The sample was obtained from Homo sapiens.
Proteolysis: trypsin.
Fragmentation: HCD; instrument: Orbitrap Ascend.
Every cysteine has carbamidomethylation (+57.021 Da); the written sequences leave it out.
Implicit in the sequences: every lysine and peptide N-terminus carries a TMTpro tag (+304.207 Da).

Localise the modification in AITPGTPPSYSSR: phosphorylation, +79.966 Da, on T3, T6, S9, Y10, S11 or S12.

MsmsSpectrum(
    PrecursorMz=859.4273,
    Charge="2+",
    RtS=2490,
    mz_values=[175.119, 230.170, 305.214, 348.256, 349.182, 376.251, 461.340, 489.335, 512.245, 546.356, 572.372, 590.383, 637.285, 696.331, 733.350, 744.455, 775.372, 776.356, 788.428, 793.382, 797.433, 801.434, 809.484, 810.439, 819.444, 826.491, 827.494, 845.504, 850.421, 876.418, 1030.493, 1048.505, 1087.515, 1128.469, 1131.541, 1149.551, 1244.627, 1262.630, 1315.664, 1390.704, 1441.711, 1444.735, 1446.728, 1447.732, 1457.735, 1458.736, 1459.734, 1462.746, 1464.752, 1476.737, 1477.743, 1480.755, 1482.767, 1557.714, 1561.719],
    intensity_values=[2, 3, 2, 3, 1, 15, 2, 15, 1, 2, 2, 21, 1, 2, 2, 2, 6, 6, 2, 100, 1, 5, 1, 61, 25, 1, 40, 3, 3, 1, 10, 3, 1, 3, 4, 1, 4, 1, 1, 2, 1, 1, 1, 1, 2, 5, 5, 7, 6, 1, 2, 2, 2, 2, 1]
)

It sits on T6: AITPGT[Phospho]PPSYSSR. Agreement with b(3) at 590.383, b(5) at 744.455 and y(10) at 1128.469 is found for T6 but not for T3. Putting the modification on T6 matches y(6) at 696.331 and y(7) at 793.382; putting it on S9 does not. ion(s): y(4) at 512.245, y(6) at 696.331 and y(7) at 793.382 | fits: T6 | does not fit: Y10.

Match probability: 99%
Identified fragments: 175.119 (y(1)); 349.182 (y(3)); 512.245 (y(4)); 696.331 (y(6)); 793.382 (y(7)); 1128.469 (y(10)); 376.251 (b(1)); 489.335 (b(2)); 590.383 (b(3)); 744.455 (b(5)); 775.372 (y(7)-H2O); 776.356 (y(7)-NH3); 876.418 (y(8)-H3PO4); 1030.493 (y(10)-H3PO4); 1131.541 (y(11)-H3PO4); 1244.627 (y(12)-H3PO4); 572.372 (b(3)-H2O); 827.494 (b(6)-H3PO4); 348.256 (a(1)); 461.340 (a(2)); 810.439 (precursor-H3PO4 2+); 850.421 (precursor-H2O 2+); 305.214 (whole tag)